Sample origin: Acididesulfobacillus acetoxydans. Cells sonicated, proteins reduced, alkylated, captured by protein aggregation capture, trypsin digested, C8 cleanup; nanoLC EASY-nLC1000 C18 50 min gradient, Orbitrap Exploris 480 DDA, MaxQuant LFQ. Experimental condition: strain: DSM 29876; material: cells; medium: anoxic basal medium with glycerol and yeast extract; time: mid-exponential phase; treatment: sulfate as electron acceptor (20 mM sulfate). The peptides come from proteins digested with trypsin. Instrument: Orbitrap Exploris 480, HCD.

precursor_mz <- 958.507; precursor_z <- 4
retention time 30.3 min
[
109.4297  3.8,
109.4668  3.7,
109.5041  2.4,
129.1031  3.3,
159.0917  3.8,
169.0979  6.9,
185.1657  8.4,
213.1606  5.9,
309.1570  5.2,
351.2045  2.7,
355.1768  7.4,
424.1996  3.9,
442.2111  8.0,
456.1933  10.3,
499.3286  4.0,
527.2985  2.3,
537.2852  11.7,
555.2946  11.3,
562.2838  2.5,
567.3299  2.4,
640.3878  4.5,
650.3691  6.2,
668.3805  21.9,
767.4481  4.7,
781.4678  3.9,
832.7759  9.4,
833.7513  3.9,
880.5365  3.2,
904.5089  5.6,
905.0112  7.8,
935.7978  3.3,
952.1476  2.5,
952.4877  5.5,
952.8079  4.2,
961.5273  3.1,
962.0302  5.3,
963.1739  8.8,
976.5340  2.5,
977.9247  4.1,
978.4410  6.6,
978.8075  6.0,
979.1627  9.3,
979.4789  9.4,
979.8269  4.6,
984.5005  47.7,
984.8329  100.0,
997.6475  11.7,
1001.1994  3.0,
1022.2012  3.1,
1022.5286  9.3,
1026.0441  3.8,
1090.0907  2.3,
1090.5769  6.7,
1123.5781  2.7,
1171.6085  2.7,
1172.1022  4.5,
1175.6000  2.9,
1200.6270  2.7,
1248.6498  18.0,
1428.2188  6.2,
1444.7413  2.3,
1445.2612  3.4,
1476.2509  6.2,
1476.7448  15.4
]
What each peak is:
997.6475,y9
499.3286,y9++
904.5089,y16++
961.5273,y17++ +N
1026.0441,y18++ +E
1090.0907,y19++ +Q
1171.6085,y20++ +Y
1248.6498,y22++ +PG
832.7759,y22+++
952.1476,y25+++ +PNM(ox)
1476.2509,y26++ +P
984.5005,y26+++
1022.2012,y27+++ +L
213.1606,b2 +IV
567.3299,b5 +PAW
767.4481,b7 +SI
880.5365,b8 +L
129.1031,y1-H2O
185.1657,a2
309.1570,int PPN
355.1768,int PAW
442.2111,int PAWS
456.1933,int PPNM(ox)
555.2946,int PAWSI
668.3805,int PAWSIL
159.0917,Imm-W
905.0112,y16++ isotope
952.4877,y25+++ isotope
962.0302,y17++ isotope
984.8329,y26+++ isotope
1022.5286,y27+++ isotope
1172.1022,y20++ isotope
1476.7448,y26++ isotope
Candidates:
  IVPAWSILPPNM(ox)PGYQENPSGYKYDPAKAKELLK - 90%
PTMs: oxidation on M12
Theoretical neutral mass: 3829.9753 Da
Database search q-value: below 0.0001
Species: Acididesulfobacillus acetoxydans
Observed mass: 3829.999 Da
Residues whose order the peaks leave open: I1-V2, P3-W5, S6-I7, P10-M12, P13-G14, P19-D25, P26-K34